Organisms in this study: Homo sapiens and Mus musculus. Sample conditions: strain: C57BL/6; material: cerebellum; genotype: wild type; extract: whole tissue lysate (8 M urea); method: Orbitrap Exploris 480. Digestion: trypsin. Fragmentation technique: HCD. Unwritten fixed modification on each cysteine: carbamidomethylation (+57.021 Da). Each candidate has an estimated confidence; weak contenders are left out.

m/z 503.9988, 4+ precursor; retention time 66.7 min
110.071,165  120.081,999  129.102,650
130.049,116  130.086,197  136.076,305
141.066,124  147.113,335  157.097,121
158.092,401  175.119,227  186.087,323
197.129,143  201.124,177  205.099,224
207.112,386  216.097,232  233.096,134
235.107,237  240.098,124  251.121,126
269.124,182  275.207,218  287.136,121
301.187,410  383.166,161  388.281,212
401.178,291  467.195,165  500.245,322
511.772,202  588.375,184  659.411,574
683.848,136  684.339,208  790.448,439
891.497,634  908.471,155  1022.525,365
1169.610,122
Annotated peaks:
- y1+, 147.113
- y2+, 275.207
- y5+, 588.375
- y6+, 659.411
- y7+, 790.448
- y8+, 891.497
- y9++, 511.772
- y10+, 1169.610
- b2+, 186.087
- b3+, 287.136
- b4+, 401.178
- b5+, 500.245
- y1-H2O+, 129.102
- y1-NH3+, 130.086
- y12-H2O++, 683.848
- y12-NH3++, 684.339
- b3-H2O+, 269.124
- b4-H2O+, 383.166
- a2+, 158.092
- int(MT-CO), 205.099
- int(SF-CO), 207.112
- int(TN), 216.097
- int(MT), 233.096
- int(SF), 235.107
- int(SFMT), 467.195
- Imm-F, 120.081
Leading candidate: NATNVEQSFMTMAAEIKK
Certainty: very strong
Alternatives: n/a
Modified residues: none
Elemental formula: C85H141N23O29S2
Calculated mass: 2011.9707 Da
Error: -2.3 ppm
Backbone bonds with an ion: 12 of 17
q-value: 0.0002
Observed mass: 2011.966 Da